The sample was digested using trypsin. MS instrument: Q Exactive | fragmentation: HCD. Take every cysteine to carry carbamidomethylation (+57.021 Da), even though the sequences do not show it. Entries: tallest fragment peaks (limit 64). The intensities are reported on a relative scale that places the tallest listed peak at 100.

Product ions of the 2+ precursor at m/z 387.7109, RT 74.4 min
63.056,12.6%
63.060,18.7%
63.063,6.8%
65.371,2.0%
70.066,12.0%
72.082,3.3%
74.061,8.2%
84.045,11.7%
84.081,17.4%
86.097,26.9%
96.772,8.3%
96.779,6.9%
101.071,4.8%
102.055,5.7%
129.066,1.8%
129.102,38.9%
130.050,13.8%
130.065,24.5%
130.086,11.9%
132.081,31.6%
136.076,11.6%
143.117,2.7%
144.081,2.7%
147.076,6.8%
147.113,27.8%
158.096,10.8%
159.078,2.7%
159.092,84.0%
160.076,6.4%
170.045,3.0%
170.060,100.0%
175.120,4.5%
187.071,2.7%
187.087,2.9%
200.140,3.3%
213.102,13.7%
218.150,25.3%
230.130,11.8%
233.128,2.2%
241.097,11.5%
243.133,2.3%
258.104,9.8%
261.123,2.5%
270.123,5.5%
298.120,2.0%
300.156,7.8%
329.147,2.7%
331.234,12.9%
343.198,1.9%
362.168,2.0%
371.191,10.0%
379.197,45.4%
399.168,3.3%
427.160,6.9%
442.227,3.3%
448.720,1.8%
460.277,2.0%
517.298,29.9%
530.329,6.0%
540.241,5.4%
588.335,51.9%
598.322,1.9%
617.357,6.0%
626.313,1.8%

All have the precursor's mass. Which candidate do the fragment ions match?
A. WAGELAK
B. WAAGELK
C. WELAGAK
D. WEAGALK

A: WAGELAK. Ion types: b and y; matched: 6 for A, 3 for B, 3 for C and 3 for D.

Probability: 99%
Matched peaks: {"84.045": "E-H2O immonium", "84.081": "K-NH3 immonium", "86.097": "L/I immonium", "102.055": "E immonium", "129.102": "y1-H2O", "130.086": "y1-NH3", "147.113": "y1", "159.092": "W immonium", "200.140": "y2-H2O", "218.150": "y2", "230.130": "a2", "300.156": "internal-GEL", "331.234": "y3", "371.191": "internal-AGEL", "379.197": "precursor-NH3²⁺", "460.277": "y4", "517.298": "y5", "588.335": "y6"}